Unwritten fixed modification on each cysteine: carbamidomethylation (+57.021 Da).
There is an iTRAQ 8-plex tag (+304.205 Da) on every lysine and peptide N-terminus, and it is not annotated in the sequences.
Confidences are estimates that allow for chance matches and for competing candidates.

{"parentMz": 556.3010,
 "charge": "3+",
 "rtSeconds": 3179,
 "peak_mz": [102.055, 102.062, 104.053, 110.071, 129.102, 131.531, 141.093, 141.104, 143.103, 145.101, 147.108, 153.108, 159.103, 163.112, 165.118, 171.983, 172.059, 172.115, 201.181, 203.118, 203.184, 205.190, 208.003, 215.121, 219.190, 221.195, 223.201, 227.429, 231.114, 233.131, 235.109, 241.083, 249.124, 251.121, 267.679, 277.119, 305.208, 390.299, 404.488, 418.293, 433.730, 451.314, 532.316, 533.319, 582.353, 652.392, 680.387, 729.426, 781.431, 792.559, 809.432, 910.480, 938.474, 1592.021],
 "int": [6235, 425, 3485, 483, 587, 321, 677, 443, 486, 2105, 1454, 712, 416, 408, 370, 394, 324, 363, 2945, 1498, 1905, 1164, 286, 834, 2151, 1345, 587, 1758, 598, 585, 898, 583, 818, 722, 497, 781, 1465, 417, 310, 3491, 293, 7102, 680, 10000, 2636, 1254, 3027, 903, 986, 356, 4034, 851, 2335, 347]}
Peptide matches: {"LDFEEFMK": "99%"}
Calculated mass: 1665.8898 Da
Share of listed intensity explained: 60%
Bonds covered: 7 of 7
Precursor neutral mass: 1665.881 Da
Residues the ladder does not order: none
Interpreted peaks:
* 102.06 = immonium E
* 104.05 = immonium M
* 305.21 = cleaved tag
* 390.30 = a1
* 418.29 = b1
* 451.31 = y1
* 533.32 = b2
* 582.35 = y2
* 652.39 = a3
* 680.39 = b3
* 729.43 = y3
* 781.43 = a4
* 809.43 = b4
* 910.48 = a5
* 938.47 = b5

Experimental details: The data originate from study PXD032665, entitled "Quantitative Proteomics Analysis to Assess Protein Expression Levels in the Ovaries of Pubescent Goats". Sample organism: Capra hircus. For digestion, trypsin was used. For these measurements the instrument was Q Exactive HF.